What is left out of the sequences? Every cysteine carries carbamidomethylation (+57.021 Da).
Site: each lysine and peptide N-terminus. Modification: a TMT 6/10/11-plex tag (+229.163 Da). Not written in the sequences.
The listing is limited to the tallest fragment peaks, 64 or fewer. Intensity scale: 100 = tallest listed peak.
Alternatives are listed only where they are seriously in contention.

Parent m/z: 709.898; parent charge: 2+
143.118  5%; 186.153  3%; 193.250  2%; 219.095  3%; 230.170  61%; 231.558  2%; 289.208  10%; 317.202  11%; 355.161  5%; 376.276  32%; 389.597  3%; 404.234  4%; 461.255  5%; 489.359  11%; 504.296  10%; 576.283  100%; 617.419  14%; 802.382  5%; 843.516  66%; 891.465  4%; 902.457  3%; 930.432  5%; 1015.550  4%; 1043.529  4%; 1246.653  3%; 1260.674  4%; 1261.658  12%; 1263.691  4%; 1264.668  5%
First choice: SSGDPEQIK
Conf.: near certain
Modified residues: only the fixed ones | Chemical formula: C55[13C]8H105N13[15N]2O21 | Calculated monoisotopic mass: 1417.7819 Da | Intensity explained: 84% | Backbone bonds with an ion: 7 of 8 | Protein's organism: Homo sapiens | Measured neutral mass: 1417.781 Da | Residues whose order the peaks leave open: P5-E6
Annotation: intact tag 230.17; a1 289.21; b1 317.20; internal PEQ 355.16; y1 376.28; b2 404.23; b3 461.26; y2 489.36; b4 576.28; y3 617.42; b6 802.38; y5 843.52; b7 930.43; y7 1015.55; b8 1043.53

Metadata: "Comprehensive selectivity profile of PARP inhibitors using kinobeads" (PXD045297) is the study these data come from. The biological source of the sample is Homo sapiens. Recorded for this sample: material: lysate mix of HEK293, K-562, HepG2 cells and placenta; method: kinobeads pull-down, TMT labelled. Proteolysis: trypsin.